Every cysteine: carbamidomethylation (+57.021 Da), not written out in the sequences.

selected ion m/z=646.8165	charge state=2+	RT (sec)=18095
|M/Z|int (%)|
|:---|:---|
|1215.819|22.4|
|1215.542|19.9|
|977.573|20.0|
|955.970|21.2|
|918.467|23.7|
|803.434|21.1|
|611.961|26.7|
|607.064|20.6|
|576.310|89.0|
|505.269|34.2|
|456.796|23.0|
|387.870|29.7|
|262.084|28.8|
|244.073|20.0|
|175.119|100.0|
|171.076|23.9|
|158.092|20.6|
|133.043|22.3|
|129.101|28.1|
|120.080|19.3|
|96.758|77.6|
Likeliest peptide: CTLDNIAGSVSR - 99%
Bonds covered: 6 of 11
Measured neutral mass: 1291.618 Da
Residues whose order the peaks leave open: C1-T2, N5-I6, G8-S11
Peak identities: a1 133.04; y1-NH3 158.09; y1 175.12; b2-H2O 244.07; b2 262.08; y5 505.27; y6 576.31; y8 803.43; y9 918.47

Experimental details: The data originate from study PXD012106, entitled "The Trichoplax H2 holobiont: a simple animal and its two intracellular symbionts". The specimen is from Trichoplax sp. H2. Sample details: material: whole animals. Digested with trypsin. Peptides were fragmented with HCD and the spectra were recorded on Q Exactive.